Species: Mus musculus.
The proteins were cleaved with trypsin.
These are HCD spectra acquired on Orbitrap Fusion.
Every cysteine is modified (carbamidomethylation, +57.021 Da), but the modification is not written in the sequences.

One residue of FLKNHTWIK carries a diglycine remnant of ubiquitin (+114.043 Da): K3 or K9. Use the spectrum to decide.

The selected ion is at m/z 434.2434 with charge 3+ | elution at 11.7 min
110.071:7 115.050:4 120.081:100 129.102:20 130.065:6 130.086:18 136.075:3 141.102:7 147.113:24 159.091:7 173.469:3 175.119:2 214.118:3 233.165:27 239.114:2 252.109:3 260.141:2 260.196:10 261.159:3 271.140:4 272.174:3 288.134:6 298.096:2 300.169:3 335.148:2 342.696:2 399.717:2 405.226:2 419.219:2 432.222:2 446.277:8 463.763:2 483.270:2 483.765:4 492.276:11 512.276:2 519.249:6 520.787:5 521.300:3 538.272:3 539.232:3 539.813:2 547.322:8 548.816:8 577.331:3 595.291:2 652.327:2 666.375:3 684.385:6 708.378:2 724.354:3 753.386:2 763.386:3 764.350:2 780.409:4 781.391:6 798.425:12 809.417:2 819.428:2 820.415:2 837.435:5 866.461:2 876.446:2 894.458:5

Putting the modification on K3 matches y1 at 147.113, y2 at 260.196 and y4 at 547.322; putting it on K9 does not. It is on K3, making the peptide FLK[GG]NHTWIK.

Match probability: 99%
Peaks accounted for: 110.071 [imm. H] | 120.081 [imm. F] | 129.102 [y1-H2O] | 130.086 [y1-NH3] | 147.113 [y1] | 159.091 [imm. W] | 233.165 [a2] | 239.114 [internal HT] | 252.109 [internal NH] | 260.141 [internal TW-CO] | 260.196 [y2] | 261.159 [b2] | 288.134 [internal TW] | 300.169 [b4-H2O++] | 342.696 [y5++] | 399.717 [y6++] | 419.219 [b6-H2O++] | 446.277 [y3] | 512.276 [y7-NH3++] | 520.787 [y7++] | 547.322 [y4] | 577.331 [y8++] | 666.375 [y5-H2O] | 684.385 [y5] | 780.409 [y6-H2O] | 781.391 [y6-NH3] | 798.425 [y6] | 837.435 [b6-H2O]